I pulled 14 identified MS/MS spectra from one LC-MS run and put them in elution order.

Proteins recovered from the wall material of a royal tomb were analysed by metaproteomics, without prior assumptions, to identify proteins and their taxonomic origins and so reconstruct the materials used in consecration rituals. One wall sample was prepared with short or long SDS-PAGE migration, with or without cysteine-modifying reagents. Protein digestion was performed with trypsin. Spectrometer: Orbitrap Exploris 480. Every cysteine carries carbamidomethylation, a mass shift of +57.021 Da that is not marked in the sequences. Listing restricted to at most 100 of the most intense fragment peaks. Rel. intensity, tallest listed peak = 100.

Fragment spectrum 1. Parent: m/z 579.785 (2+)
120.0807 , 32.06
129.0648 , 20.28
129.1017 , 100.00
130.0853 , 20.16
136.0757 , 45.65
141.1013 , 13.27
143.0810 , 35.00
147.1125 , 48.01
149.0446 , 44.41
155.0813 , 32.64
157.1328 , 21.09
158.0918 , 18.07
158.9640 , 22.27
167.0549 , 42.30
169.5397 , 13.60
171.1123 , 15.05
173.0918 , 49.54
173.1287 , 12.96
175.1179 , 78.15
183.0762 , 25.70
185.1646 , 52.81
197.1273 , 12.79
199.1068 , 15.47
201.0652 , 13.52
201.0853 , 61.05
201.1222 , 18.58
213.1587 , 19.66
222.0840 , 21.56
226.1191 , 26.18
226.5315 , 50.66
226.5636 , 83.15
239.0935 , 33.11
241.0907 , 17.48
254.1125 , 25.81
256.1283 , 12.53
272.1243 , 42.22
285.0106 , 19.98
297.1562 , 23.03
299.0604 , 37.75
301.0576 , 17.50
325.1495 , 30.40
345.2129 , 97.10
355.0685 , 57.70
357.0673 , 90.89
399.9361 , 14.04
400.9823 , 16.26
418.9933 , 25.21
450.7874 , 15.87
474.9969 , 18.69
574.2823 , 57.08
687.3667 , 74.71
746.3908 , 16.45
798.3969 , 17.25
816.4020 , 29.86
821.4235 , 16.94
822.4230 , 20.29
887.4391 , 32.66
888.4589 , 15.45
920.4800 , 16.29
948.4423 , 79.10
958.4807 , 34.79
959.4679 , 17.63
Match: EAAAELGGDPTK
Estimated confidence: secure, 99%
Modified residues: none
Bonds covered: 7 of 11
Observed mass: 1157.555 Da
Identified fragments: 129.1017 -> y1-H2O, 130.0853 -> y1-NH3, 147.1125 -> y1, 173.0918 -> a2, 183.0762 -> b2-H2O, 201.0853 -> b2, 254.1125 -> b3-H2O, 272.1243 -> b3, 325.1495 -> b4-H2O, 345.2129 -> y3, 574.2823 -> y6, 687.3667 -> y7, 798.3969 -> y8-H2O, 816.4020 -> y8, 887.4391 -> y9, 958.4807 -> y10

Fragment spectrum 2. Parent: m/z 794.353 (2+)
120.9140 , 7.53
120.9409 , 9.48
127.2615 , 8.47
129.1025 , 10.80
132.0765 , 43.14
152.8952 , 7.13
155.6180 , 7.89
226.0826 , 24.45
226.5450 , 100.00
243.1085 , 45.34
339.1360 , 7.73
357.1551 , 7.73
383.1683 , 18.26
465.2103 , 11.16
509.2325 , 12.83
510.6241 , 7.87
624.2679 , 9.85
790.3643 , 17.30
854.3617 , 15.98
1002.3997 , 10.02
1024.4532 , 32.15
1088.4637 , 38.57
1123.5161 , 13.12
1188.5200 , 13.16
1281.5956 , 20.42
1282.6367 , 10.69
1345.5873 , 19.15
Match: NQGTVSFTEDQM[Oxidation]SK
Estimated confidence: probable, 90%
Modified residues: oxidation on M12
Bonds covered: 5 of 13
Observed mass: 1586.691 Da
Identified fragments: 129.1025 -> y1-H2O, 226.0826 -> b2-NH3, 243.1085 -> b2, 383.1683 -> b4-H2O, 509.2325 -> y4, 624.2679 -> y5, 790.3643 -> y7-CH4SO, 854.3617 -> y7, 1024.4532 -> y9-CH4SO, 1088.4637 -> y9, 1281.5956 -> y12-CH4SO, 1345.5873 -> y12

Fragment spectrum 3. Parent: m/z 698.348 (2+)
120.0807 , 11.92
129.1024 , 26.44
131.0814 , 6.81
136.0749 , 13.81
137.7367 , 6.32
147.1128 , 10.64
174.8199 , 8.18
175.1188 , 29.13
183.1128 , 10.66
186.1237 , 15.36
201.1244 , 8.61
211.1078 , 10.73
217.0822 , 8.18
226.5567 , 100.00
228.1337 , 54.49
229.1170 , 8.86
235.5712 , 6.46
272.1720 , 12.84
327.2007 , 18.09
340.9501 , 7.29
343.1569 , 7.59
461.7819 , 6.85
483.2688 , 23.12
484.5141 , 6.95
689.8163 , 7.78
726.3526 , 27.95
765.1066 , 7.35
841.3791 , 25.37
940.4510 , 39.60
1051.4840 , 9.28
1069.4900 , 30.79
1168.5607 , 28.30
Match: INVEVDNEPNPR
Estimated confidence: secure, 99%
Modified residues: none
Bonds covered: 8 of 11
Observed mass: 1394.681 Da
Identified fragments: 175.1188 -> y1, 201.1244 -> int VE-CO, 211.1078 -> b2-NH3, 228.1337 -> b2, 229.1170 -> int VE, 272.1720 -> y2, 327.2007 -> b3, 483.2688 -> y4, 726.3526 -> y6, 841.3791 -> y7, 940.4510 -> y8, 1051.4840 -> y9-H2O, 1069.4900 -> y9, 1168.5607 -> y10

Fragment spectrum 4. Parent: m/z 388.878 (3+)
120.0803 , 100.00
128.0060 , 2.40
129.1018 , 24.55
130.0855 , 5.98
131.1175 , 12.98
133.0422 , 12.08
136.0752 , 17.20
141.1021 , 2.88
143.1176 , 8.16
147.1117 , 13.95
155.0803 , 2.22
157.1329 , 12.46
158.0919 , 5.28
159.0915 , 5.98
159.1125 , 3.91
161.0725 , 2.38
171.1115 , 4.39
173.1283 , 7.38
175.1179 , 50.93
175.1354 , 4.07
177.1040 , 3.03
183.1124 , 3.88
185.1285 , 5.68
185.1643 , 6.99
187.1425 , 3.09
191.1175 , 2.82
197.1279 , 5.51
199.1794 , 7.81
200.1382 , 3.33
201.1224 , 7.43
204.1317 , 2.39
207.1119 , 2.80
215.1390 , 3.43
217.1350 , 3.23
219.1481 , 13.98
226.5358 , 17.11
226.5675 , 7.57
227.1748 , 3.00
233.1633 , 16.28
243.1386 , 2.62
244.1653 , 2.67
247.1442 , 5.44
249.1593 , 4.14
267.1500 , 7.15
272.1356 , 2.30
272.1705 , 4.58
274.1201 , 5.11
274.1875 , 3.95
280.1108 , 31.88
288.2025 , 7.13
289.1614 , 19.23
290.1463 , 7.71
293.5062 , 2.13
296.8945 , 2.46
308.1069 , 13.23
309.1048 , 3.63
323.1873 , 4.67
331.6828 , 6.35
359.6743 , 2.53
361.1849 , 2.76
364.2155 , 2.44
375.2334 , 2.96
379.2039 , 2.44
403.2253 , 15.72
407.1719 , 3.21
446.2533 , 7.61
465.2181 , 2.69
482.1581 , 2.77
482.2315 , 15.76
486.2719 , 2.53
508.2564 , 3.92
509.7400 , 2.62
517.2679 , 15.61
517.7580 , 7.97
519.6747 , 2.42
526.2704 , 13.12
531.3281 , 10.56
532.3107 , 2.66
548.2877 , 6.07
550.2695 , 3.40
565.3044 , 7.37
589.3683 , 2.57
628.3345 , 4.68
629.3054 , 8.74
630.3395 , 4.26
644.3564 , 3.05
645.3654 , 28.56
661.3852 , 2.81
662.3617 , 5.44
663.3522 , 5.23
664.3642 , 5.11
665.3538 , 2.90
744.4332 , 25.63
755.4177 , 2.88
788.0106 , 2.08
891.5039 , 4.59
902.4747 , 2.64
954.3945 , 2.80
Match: ICFVNKLDR
Estimated confidence: secure, 99%
Modified residues: only the fixed ones
Bonds covered: 8 of 8
Observed mass: 1163.612 Da
Identified fragments: 120.0803 -> imm. F, 133.0422 -> imm. C(cam), 158.0919 -> y1-NH3, 175.1179 -> y1, 272.1356 -> y2-H2O, 274.1201 -> b2, 290.1463 -> y2, 323.1873 -> y5 2+, 361.1849 -> int FVN, 403.2253 -> y3, 407.1719 -> int CFV, 446.2533 -> y7 2+, 517.2679 -> y8-H2O 2+, 517.7580 -> y8-NH3 2+, 526.2704 -> y8 2+, 531.3281 -> y4, 628.3345 -> y5-NH3, 645.3654 -> y5, 744.4332 -> y6, 891.5039 -> y7

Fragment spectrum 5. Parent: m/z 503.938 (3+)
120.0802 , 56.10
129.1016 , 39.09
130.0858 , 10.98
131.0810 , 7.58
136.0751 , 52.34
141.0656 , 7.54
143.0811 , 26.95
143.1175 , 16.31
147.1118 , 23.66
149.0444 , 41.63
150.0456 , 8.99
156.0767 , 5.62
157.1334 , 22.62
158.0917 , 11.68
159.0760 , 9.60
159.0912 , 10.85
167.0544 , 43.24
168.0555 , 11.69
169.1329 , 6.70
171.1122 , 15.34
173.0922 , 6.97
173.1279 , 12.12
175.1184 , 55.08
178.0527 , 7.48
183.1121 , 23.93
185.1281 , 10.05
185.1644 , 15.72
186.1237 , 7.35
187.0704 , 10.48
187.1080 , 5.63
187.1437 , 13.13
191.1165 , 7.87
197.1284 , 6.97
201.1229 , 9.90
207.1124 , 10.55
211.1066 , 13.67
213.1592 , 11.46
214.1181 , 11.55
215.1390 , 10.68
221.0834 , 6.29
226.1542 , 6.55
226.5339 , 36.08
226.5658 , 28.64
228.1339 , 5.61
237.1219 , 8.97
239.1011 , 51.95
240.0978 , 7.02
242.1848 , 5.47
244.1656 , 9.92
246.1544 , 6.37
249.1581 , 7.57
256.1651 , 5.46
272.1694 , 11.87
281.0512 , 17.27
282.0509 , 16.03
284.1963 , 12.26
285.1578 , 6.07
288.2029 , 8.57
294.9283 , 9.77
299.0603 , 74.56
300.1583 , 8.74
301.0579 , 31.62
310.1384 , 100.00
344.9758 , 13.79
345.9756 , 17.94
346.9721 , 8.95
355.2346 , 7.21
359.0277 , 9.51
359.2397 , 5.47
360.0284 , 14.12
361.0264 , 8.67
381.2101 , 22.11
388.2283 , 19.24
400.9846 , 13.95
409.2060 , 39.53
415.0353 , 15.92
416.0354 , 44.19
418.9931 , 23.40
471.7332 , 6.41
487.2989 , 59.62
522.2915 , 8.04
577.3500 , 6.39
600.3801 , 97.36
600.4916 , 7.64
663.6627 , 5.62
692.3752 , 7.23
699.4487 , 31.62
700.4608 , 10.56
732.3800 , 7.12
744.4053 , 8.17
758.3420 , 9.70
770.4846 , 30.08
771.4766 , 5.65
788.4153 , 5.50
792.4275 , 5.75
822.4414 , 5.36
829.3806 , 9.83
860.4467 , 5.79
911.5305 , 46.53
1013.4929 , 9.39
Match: AAAAIVALADSSQKGH
Estimated confidence: probable, 90%
Modified residues: none
Bonds covered: 8 of 15
Observed mass: 1508.792 Da
Identified fragments: 143.0811 -> b2, 156.0767 -> y1, 186.1237 -> a3, 214.1181 -> b3, 285.1578 -> b4, 471.7332 -> y9 2+, 758.3420 -> y7, 829.3806 -> y8, 1013.4929 -> y10

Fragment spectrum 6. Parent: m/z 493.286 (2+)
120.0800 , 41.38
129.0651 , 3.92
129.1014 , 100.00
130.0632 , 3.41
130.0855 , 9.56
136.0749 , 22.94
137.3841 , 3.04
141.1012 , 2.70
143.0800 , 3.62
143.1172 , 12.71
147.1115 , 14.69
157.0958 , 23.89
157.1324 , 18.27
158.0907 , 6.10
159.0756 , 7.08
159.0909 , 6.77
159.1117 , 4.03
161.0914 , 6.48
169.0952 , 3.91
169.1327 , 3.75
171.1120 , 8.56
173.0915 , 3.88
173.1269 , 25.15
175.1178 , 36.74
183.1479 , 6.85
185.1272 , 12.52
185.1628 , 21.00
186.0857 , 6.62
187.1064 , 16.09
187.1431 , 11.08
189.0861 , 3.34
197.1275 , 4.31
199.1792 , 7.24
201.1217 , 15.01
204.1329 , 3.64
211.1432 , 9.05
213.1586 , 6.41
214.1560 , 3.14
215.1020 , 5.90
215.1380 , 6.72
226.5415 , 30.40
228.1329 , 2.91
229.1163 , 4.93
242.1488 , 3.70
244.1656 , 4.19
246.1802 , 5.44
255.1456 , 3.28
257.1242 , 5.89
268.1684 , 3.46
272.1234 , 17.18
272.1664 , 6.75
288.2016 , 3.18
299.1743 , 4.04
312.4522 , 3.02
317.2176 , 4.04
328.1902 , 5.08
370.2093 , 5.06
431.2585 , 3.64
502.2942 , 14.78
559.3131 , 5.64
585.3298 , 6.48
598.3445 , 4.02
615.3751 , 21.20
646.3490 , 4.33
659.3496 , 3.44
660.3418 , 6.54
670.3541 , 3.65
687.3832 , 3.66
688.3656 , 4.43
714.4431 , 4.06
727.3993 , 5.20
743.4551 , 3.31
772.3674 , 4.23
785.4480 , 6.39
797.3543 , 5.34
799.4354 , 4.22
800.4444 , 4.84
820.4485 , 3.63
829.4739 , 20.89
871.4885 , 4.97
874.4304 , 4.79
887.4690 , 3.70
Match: GVDVLANAVK
Estimated confidence: secure, 99%
Modified residues: none
Bonds covered: 8 of 9
Observed mass: 984.557 Da
Identified fragments: 129.1014 -> a2, 130.0855 -> y1-NH3, 147.1115 -> y1, 157.0958 -> b2, 246.1802 -> y2, 257.1242 -> int ANA, 272.1234 -> b3, 317.2176 -> y3, 431.2585 -> y4, 502.2942 -> y5, 598.3445 -> y6-NH3, 615.3751 -> y6, 714.4431 -> y7, 829.4739 -> y8

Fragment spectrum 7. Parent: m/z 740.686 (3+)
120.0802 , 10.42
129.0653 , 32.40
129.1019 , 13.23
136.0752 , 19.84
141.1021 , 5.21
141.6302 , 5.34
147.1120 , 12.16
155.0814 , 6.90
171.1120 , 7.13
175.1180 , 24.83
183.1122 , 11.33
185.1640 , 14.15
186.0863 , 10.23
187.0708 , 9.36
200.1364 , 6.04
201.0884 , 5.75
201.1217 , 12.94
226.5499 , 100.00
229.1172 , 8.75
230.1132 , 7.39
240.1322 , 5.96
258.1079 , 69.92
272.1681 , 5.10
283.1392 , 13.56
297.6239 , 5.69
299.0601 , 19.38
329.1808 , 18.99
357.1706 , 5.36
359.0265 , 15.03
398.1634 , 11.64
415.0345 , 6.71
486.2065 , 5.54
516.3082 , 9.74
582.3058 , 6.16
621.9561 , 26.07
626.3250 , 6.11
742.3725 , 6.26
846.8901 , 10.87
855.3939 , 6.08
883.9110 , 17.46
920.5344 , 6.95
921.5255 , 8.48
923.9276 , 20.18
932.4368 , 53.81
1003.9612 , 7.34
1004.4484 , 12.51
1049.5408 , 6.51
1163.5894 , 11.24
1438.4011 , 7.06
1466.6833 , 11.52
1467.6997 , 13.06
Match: AGEVPGQDSTDNEEFKEVLR
Estimated confidence: secure, 99%
Modified residues: none
Bonds covered: 11 of 19
Observed mass: 2219.036 Da
Identified fragments: 120.0802 -> imm. F, 129.0653 -> b2, 155.0814 -> int PG, 175.1180 -> y1, 186.0863 -> int GQ, 187.0708 -> int GE, 201.1217 -> int EV-CO, 229.1172 -> int EV, 230.1132 -> a3, 258.1079 -> b3, 283.1392 -> int PGQ, 329.1808 -> a4, 357.1706 -> b4, 398.1634 -> int PGQD, 516.3082 -> y4, 582.3058 -> y9 2+, 846.8901 -> y14-NH3 2+, 855.3939 -> y14 2+, 883.9110 -> y15 2+, 920.5344 -> y7, 923.9276 -> y16-NH3 2+, 932.4368 -> y16 2+, 1049.5408 -> y8, 1163.5894 -> y9, 1466.6833 -> y12

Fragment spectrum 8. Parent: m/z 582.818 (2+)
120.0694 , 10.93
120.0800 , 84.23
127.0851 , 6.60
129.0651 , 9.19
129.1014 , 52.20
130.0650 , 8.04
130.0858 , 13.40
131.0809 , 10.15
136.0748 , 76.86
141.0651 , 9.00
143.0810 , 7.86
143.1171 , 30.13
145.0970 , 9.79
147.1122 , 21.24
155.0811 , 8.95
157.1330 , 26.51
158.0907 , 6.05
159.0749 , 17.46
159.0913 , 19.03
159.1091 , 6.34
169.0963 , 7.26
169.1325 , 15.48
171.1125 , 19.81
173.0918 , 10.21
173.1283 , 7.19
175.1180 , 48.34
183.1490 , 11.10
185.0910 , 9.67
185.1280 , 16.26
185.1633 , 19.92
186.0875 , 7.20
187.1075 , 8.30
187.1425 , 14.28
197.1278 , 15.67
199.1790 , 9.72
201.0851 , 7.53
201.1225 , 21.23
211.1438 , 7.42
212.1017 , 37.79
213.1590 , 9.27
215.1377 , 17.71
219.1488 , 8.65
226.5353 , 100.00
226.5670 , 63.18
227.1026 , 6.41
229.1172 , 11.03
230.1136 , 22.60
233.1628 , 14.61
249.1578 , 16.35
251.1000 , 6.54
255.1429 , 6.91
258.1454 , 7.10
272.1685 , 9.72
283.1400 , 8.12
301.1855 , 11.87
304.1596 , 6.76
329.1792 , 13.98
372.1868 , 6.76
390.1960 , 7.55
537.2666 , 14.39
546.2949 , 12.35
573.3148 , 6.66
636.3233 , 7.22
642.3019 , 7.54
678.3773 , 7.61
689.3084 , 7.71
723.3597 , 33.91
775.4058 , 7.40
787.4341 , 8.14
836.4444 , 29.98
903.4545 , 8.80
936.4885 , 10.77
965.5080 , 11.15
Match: ASAVLSVFQDK
Estimated confidence: secure, 99%
Modified residues: none
Bonds covered: 8 of 10
Observed mass: 1163.621 Da
Identified fragments: 120.0800 -> imm. F, 129.1014 -> y1-H2O, 130.0858 -> y1-NH3, 131.0809 -> a2, 141.0651 -> b2-H2O, 147.1122 -> y1, 159.0749 -> b2, 212.1017 -> b3-H2O, 230.1136 -> b3, 301.1855 -> a4, 329.1792 -> b4, 372.1868 -> y3-H2O, 390.1960 -> y3, 537.2666 -> y4, 636.3233 -> y5, 723.3597 -> y6, 836.4444 -> y7

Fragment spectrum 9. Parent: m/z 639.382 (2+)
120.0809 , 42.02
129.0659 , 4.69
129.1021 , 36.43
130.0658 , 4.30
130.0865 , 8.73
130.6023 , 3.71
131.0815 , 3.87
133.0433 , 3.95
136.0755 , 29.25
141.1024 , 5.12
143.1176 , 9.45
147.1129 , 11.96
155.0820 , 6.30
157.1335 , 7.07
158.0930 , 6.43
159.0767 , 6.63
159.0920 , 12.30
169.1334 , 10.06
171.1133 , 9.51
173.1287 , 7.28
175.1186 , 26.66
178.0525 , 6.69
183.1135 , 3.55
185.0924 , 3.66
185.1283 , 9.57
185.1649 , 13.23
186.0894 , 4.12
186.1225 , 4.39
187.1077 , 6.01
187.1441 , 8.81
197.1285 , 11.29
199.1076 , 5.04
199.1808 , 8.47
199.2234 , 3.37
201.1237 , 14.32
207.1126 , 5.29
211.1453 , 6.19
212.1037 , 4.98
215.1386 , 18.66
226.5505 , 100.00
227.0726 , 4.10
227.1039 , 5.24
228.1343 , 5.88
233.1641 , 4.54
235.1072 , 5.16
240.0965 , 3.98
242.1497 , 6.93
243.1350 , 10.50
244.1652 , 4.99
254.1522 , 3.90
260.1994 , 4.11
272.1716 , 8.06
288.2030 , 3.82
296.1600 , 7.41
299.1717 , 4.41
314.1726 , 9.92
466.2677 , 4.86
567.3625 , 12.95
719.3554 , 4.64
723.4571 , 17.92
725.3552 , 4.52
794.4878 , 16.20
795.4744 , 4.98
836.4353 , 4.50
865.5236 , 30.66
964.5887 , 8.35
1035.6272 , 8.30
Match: EIAVAAGVPVVPR
Estimated confidence: secure, 99%
Modified residues: none
Bonds covered: 8 of 12
Observed mass: 1276.749 Da
Identified fragments: 158.0930 -> y1-NH3, 175.1186 -> y1, 215.1386 -> a2, 228.1343 -> int AGV, 242.1497 -> int AVA, 243.1350 -> b2, 254.1522 -> int GVP, 272.1716 -> y2, 296.1600 -> b3-H2O, 299.1717 -> int VAAG, 314.1726 -> b3, 466.2677 -> b5-H2O, 567.3625 -> y5, 723.4571 -> y7, 794.4878 -> y8, 865.5236 -> y9, 964.5887 -> y10, 1035.6272 -> y11

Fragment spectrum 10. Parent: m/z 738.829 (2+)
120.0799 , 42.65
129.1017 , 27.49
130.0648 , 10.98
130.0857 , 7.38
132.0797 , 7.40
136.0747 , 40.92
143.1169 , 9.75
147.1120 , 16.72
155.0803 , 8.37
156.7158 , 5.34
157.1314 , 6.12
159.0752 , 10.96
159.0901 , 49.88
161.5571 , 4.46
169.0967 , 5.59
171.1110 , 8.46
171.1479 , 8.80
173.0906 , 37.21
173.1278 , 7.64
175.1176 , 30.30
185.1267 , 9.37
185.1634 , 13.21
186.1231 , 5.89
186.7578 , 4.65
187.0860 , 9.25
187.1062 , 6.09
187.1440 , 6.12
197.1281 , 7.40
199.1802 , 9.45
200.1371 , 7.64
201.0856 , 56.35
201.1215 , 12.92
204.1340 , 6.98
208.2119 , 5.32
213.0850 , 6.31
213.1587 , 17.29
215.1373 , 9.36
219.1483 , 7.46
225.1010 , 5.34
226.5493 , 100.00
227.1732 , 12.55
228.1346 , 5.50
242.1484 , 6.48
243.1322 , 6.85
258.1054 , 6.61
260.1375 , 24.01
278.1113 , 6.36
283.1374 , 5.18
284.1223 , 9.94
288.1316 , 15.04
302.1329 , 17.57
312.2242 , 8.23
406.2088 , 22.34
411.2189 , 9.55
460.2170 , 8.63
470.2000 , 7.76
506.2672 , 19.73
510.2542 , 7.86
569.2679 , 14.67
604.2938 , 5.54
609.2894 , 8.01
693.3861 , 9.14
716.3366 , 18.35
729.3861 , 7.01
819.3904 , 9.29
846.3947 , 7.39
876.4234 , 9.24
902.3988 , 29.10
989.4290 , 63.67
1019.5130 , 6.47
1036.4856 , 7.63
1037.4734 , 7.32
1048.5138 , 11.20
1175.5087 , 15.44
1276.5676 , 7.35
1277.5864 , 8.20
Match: AETWSGEFYCVK
Estimated confidence: secure, 99%
Modified residues: only the fixed ones
Bonds covered: 8 of 11
Observed mass: 1475.643 Da
Identified fragments: 120.0799 -> imm. F, 129.1017 -> y1-H2O, 130.0857 -> y1-NH3, 136.0747 -> imm. Y, 147.1120 -> y1, 159.0901 -> imm. W, 173.0906 -> a2, 201.0856 -> b2, 260.1375 -> int TW-CO, 284.1223 -> b3-H2O, 288.1316 -> int TW, 302.1329 -> b3, 406.2088 -> y3, 470.2000 -> b4-H2O, 569.2679 -> y4, 716.3366 -> y5, 902.3988 -> y7, 989.4290 -> y8, 1175.5087 -> y9, 1276.5676 -> y10

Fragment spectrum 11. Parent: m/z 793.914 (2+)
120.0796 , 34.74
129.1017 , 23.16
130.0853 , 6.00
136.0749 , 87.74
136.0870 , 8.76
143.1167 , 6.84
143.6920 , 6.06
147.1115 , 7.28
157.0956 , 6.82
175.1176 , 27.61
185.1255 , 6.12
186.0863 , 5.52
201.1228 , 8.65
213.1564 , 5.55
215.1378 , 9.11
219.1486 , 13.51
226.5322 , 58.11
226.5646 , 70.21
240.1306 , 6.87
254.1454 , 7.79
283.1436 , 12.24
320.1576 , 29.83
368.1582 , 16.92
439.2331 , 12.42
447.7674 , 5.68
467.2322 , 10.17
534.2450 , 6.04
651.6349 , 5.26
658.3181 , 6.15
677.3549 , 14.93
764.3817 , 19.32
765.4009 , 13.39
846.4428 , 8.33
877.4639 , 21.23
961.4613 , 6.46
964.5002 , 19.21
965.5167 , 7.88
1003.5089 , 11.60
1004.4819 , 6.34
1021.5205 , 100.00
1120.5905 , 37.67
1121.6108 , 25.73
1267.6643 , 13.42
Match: VGYFVGSLSSTSINR
Estimated confidence: secure, 99%
Modified residues: none
Bonds covered: 9 of 14
Observed mass: 1585.813 Da
Identified fragments: 120.0796 -> imm. F, 129.1017 -> a2, 136.0749 -> imm. Y, 157.0956 -> b2, 175.1176 -> y1, 201.1228 -> int SL, 320.1576 -> b3, 368.1582 -> int GYF, 439.2331 -> y8 2+, 467.2322 -> b4, 677.3549 -> y6, 764.3817 -> y7, 877.4639 -> y8, 964.5002 -> y9, 1003.5089 -> y10-H2O, 1004.4819 -> y10-NH3, 1021.5205 -> y10, 1120.5905 -> y11, 1267.6643 -> y12

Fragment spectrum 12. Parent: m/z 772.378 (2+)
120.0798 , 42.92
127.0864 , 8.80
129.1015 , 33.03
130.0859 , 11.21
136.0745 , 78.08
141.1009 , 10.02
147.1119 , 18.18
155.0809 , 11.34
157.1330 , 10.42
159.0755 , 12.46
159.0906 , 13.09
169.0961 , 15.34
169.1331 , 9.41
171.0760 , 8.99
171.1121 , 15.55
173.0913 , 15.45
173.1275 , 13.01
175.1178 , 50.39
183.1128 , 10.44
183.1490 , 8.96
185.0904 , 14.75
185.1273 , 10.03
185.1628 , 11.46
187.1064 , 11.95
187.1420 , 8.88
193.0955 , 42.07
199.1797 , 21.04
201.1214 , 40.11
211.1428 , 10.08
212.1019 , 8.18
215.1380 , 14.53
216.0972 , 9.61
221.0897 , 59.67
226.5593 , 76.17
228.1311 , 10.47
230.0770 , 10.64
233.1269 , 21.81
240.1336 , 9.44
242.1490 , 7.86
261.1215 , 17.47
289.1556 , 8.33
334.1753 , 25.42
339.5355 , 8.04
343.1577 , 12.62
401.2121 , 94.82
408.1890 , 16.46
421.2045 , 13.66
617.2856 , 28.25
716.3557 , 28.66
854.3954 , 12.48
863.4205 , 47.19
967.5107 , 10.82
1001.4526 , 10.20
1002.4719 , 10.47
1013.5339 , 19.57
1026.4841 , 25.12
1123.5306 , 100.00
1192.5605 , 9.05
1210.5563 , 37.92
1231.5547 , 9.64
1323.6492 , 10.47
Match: GYLSPYFVTDPER
Estimated confidence: secure, 99%
Modified residues: none
Bonds covered: 9 of 12
Observed mass: 1542.741 Da
Identified fragments: 120.0798 -> imm. F, 136.0745 -> imm. Y, 173.1275 -> int LS-CO, 175.1178 -> y1, 183.1128 -> int LS-H2O, 185.0904 -> int SP, 193.0955 -> a2, 201.1214 -> int LS, 221.0897 -> b2, 233.1269 -> int PY-CO, 261.1215 -> int PY, 334.1753 -> b3, 401.2121 -> y3, 408.1890 -> int PYF, 421.2045 -> b4, 617.2856 -> y5, 716.3557 -> y6, 863.4205 -> y7, 1026.4841 -> y8, 1123.5306 -> y9, 1192.5605 -> y10-H2O, 1210.5563 -> y10, 1323.6492 -> y11

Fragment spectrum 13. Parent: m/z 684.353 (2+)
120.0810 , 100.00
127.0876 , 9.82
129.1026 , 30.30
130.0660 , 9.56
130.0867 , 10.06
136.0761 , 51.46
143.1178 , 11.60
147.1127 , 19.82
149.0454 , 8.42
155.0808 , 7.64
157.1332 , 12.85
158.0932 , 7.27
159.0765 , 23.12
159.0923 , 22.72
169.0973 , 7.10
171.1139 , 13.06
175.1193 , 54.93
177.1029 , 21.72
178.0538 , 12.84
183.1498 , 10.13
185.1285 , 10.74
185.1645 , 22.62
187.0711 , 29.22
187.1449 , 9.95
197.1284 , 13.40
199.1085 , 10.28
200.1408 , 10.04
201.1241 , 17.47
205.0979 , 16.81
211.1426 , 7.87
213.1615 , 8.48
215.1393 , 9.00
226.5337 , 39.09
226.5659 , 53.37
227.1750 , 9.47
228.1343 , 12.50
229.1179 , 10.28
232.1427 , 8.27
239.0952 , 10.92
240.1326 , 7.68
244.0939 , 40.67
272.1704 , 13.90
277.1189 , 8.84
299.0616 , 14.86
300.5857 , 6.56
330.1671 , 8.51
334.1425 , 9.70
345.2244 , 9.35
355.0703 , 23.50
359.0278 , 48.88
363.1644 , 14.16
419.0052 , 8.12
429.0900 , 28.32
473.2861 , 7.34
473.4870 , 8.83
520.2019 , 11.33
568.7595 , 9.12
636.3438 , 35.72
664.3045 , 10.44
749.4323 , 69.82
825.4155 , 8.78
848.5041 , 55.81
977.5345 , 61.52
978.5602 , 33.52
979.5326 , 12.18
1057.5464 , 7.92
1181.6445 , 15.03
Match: DAGFEVIYQGIR
Estimated confidence: secure, 99%
Modified residues: none
Bonds covered: 9 of 11
Observed mass: 1366.691 Da
Identified fragments: 120.0810 -> imm. F, 136.0761 -> imm. Y, 143.1178 -> int GI-CO, 158.0932 -> y1-NH3, 159.0765 -> a2, 171.1139 -> int GI, 175.1193 -> y1, 177.1029 -> int GF-CO, 185.1645 -> int VI-CO, 187.0711 -> b2, 201.1241 -> int EV-CO, 205.0979 -> int GF, 213.1615 -> int VI, 229.1179 -> int EV, 244.0939 -> b3, 277.1189 -> int FE, 334.1425 -> int GFE, 345.2244 -> y3, 473.2861 -> y4, 520.2019 -> b5, 636.3438 -> y5, 749.4323 -> y6, 848.5041 -> y7, 977.5345 -> y8, 1181.6445 -> y10

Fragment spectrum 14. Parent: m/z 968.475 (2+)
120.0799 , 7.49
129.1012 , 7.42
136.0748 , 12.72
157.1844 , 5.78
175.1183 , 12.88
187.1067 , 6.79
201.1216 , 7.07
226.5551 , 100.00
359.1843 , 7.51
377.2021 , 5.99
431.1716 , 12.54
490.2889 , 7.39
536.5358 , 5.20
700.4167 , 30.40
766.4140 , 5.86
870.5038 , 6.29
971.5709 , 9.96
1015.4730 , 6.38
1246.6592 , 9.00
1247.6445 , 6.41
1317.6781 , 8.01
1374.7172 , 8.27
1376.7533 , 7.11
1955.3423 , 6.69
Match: LSDDMGAGSMTGLPIIETK
Estimated confidence: probable, 90%
Modified residues: none
Bonds covered: 8 of 18
Observed mass: 1934.935 Da
Identified fragments: 129.1012 -> y1-H2O, 201.1216 -> b2, 359.1843 -> y3-H2O, 377.2021 -> y3, 431.1716 -> b4, 490.2889 -> y4, 700.4167 -> y6, 971.5709 -> y9, 1246.6592 -> y12, 1374.7172 -> y14